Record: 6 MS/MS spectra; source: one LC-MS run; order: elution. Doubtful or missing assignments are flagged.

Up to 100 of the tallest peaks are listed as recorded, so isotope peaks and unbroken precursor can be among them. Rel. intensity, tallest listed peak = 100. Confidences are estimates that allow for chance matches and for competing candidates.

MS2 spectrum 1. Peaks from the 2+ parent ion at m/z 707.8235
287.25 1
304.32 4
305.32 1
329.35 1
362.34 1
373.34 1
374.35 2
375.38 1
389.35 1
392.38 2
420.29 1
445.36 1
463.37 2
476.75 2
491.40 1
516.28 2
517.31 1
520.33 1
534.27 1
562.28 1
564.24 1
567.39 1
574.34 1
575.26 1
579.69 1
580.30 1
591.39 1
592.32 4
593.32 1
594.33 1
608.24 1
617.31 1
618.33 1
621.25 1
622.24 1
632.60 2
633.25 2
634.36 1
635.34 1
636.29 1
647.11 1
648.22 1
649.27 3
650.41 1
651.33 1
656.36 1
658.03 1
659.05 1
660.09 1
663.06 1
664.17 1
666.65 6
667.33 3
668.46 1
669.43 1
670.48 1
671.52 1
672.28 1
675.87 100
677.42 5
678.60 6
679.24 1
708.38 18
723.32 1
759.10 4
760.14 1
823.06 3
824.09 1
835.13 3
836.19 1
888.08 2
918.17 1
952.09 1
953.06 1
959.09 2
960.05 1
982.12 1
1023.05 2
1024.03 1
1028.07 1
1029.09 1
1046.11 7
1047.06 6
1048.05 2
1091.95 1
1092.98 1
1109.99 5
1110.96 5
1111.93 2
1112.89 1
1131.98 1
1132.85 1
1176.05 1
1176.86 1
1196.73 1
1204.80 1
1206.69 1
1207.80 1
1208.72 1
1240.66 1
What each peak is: 304.32 is y2, 476.75 is y8 2+, 592.32 is b3, 649.27 is b4, 593.32 is b3 13C, 650.41 is b4 13C
Putative peptide: (+304.21)-SAEGGEM(+15.99)EER
Assignment confidence: 90%

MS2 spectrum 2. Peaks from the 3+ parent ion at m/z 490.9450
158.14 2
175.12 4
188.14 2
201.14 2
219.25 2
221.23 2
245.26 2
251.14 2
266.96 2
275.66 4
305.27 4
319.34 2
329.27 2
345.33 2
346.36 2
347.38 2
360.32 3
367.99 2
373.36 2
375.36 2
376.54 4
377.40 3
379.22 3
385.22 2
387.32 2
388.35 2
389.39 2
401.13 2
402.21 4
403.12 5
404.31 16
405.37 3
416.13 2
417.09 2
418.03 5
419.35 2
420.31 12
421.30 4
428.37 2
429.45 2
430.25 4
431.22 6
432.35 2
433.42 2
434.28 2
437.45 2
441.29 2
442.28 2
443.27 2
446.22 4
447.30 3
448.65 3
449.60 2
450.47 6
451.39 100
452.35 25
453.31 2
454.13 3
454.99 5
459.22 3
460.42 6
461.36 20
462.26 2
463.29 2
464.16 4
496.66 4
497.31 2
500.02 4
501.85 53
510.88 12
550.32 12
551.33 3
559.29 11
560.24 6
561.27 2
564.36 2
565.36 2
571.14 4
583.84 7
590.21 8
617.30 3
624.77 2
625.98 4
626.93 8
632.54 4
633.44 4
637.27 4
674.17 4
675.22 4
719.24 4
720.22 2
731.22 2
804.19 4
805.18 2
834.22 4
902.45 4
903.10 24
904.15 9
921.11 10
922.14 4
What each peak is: 451.39 is y1, 550.32 is y2, 637.27 is y3, 404.31 is b1, 590.21 is b3, 719.24 is b4, 921.11 is b6, 461.36 is b6 2+, 510.88 is b7 2+, 501.85 is b7-H2O 2+, 405.37 is b1 13C, 452.35 is y1 13C, 551.33 is y2 13C, 720.22 is b4 13C, 922.14 is b6 13C
Putative peptide: (+304.21)-VADEDSVK(+304.21)
Assignment confidence: 99%

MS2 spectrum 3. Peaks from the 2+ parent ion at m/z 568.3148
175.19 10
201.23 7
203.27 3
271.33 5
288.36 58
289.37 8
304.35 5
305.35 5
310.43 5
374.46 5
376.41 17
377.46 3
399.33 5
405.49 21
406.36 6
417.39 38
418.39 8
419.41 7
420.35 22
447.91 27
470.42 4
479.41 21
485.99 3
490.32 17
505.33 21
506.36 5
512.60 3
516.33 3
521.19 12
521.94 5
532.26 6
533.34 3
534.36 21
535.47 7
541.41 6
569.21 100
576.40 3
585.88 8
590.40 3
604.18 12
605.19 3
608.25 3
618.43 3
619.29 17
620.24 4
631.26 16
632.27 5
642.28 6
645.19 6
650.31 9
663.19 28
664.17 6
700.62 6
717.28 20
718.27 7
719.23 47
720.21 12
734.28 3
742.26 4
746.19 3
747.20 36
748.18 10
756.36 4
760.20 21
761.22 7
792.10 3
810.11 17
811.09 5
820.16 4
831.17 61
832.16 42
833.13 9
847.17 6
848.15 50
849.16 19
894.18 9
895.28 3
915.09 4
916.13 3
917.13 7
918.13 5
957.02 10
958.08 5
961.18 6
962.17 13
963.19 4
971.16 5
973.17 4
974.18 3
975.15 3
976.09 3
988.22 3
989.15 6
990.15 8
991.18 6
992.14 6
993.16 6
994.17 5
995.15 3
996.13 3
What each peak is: 175.19 is y1, 288.36 is y2, 417.39 is y3, 532.26 is y4, 631.26 is y5, 760.20 is y6, 376.41 is b1, 505.33 is b2, 604.18 is b3, 719.23 is b4, 742.26 is y6-H2O, 576.40 is a3, 377.46 is b1 13C, 418.39 is y3 13C, 506.36 is b2 13C, 605.19 is b3 13C, 632.27 is y5 13C, 720.21 is b4 13C, 761.22 is y6 13C
Putative peptide: (+304.21)-AEVDELR
Assignment confidence: 80%

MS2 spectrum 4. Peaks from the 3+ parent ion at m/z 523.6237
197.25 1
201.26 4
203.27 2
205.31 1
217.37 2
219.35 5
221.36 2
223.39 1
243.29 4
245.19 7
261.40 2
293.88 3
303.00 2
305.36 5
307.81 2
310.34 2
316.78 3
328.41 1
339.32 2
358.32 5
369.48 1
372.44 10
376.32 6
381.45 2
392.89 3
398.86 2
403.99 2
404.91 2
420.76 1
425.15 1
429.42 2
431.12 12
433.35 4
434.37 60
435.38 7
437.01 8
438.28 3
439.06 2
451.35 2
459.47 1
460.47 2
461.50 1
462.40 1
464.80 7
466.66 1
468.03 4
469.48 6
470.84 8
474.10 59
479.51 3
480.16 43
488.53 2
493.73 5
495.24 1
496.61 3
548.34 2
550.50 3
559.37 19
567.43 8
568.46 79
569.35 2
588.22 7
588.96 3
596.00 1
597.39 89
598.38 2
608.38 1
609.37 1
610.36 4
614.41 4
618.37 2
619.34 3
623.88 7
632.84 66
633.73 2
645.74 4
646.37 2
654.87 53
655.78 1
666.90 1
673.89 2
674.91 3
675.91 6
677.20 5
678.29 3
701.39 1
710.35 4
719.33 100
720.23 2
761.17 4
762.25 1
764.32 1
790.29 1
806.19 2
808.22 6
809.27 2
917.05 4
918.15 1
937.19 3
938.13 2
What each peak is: 261.40 is y2, 376.32 is y3, 469.48 is y5 2+, 568.46 is y7 2+, 434.37 is b1, 597.39 is b5 2+, 654.87 is b6 2+, 719.33 is b7 2+, 243.29 is y2-H2O, 559.37 is y7-H2O 2+, 614.41 is b3-H2O, 372.44 is b4-H2O 2+, 435.38 is b1 13C
Putative peptide: (+304.21)-EPTEK(+304.21)DEL
Assignment confidence: 98%

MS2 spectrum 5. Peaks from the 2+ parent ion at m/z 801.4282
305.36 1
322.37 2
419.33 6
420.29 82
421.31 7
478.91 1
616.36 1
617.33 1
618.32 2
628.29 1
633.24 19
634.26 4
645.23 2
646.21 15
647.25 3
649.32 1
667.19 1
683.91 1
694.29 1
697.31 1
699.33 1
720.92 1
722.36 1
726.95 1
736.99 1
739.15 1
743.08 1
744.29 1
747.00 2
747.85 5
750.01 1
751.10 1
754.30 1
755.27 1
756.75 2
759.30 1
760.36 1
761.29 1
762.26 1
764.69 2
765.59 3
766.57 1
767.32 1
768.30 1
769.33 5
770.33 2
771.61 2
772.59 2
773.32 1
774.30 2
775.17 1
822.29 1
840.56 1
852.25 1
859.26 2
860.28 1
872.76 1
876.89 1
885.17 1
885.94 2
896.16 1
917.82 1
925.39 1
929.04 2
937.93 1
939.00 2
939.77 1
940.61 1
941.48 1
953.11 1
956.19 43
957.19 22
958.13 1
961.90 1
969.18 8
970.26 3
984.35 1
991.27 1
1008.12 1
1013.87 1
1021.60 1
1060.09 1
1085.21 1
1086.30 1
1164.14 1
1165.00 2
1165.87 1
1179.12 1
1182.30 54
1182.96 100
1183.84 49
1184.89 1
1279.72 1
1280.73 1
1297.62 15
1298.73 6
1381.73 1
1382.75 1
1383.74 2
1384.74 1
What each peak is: 633.24 is y5, 859.26 is y7, 956.19 is y8, 1182.30 is y10, 420.29 is b1, 646.21 is b3, 969.18 is b6, 421.31 is b1 13C, 634.26 is y5 13C, 647.25 is b3 13C, 860.28 is y7 13C, 957.19 is y8 13C, 970.26 is b6 13C
Putative peptide: (+304.21)-DPEPPEPLTFR
Assignment confidence: 99%

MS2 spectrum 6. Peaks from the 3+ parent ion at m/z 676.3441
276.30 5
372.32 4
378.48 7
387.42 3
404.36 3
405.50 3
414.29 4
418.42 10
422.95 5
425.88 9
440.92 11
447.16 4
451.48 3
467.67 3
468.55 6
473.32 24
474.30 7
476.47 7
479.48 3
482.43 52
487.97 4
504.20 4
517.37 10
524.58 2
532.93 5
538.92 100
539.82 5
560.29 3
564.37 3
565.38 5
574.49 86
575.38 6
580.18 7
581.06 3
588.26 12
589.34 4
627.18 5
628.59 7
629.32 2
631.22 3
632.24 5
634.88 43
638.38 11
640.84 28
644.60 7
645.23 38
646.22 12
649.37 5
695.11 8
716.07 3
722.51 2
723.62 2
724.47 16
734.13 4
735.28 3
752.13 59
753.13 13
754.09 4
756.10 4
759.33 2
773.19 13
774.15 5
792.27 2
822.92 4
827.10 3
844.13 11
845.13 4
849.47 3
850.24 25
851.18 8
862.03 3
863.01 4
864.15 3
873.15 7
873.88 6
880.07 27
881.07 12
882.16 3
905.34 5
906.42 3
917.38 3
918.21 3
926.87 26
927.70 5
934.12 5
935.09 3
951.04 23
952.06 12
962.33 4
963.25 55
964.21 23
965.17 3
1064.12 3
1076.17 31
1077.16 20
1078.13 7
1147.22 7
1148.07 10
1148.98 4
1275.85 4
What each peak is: no assignments
Putative peptide: unassigned

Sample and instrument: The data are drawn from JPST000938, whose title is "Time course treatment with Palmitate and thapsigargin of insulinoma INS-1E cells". The biological material was derived from Rattus rattus. Sample details: material: INS-1E insulinoma cells; strain: INS-1E. The enzyme used for digestion was trypsin. The measurements used LTQ Orbitrap Velos as the mass spectrometer and CID for fragmentation. Fragments were measured at unit resolution, so match them within 0.5 m/z.